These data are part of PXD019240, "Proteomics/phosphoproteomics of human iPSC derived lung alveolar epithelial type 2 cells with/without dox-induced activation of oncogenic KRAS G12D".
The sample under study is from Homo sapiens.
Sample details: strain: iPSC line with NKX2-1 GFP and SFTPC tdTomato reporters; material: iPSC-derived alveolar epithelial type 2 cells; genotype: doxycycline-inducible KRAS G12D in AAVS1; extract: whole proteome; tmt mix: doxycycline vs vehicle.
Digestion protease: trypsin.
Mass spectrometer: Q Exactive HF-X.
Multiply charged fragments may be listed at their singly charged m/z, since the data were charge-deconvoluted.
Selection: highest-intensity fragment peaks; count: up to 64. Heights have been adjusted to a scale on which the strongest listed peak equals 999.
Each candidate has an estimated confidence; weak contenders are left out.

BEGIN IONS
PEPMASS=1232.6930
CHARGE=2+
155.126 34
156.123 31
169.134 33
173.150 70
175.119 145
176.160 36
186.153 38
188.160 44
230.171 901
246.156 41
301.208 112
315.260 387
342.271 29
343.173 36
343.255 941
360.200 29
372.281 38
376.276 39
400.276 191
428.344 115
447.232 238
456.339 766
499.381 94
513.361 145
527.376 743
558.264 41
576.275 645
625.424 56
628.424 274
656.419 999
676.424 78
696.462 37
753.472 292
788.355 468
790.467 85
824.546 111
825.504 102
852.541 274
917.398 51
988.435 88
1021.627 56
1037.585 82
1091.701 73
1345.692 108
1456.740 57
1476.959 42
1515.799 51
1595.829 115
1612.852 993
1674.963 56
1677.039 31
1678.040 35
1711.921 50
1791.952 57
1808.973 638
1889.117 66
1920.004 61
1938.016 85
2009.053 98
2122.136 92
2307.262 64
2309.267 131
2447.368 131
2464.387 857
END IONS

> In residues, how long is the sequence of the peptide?
The peptide has 19 residues.

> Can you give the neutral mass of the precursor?
Subtract 1.00728 from the m/z and multiply the result by 2: 2463.371 Da.

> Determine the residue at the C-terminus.
It is arginine (R).

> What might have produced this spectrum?
(tmt)-LLAEPVPGIK(tmt)AEPDESNAR (0.99)

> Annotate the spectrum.
y1 (175.119); whole tag (230.171); y2 (246.156); a1 (315.260); y3-NH3 (343.173); b1 (343.255); y3 (360.200); a2 (428.344); y4 (447.232); b2 (456.339); a3 (499.381); b3 (527.376); y5-H2O (558.264); y5 (576.275); int(PGIK(tmt)) (625.424); a4 (628.424); b4 (656.419); int(PGIK(tmt)A) (696.462); b5 (753.472); y7 (788.355); a6 (824.546); int(PGIK(tmt)AE) (825.504); b6 (852.541); y8 (917.398); y9 (988.435); y10 (1345.692); b10 (1476.959); y12 (1515.799); y13-NH3 (1595.829); y13 (1612.852); b12 (1677.039); b12 M+1 (1678.040); y14 (1711.921); y15-NH3 (1791.952); y15 (1808.973); b14 (1889.117); y16-H2O (1920.004); y16 (1938.016); y17 (2009.053); y18 (2122.136); p (2464.387)

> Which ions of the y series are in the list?
y1, y2, y3, y4, y5, y7, y8, y9, y10, y12, y13, y14, y15, y16, y17 and y18.

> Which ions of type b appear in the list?
b1, b2, b3, b4, b5, b6, b10, b12 and b14.